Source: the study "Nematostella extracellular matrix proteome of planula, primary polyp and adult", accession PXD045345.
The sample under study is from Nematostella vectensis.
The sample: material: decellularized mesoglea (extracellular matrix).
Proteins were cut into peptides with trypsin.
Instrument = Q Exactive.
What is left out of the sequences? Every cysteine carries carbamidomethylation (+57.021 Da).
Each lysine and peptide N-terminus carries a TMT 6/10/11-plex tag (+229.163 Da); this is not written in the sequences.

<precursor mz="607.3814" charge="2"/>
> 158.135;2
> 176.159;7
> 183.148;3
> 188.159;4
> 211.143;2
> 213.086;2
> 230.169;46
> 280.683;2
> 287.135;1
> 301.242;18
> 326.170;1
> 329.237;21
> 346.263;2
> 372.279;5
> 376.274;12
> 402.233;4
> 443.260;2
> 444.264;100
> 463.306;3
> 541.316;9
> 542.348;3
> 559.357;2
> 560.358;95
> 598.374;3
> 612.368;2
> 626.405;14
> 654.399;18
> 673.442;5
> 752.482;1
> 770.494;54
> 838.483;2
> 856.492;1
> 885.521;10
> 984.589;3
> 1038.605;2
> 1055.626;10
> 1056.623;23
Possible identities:
1. VDPIPSK | very high
Mods: only the fixed ones
Elemental formula: C50[13C]8H98N10[15N]2O15
Precursor error: -0.1 ppm
Bonds covered: 6 of 6
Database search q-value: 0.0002
Protein match: Calponin-homology (CH) domain-containing protein (NEMVEDRAFT_v1g239614, A7RNL3)
Residues the ladder does not order: none
Fragment matches:
444.26: b2
560.36: y3
770.49: y5
230.17: tag ion
329.24: b1
301.24: a1
654.40: b4
626.41: a4
376.27: y1
885.52: y6
541.32: b3
673.44: y4
463.31: y2
183.15: internal-PI-28
598.37: p-18(2+)
542.35: y3-18
443.26: y6(2+)
211.14: internal-PI
213.09: internal-DP
838.48: b6
752.48: y5-18
326.17: internal-DPI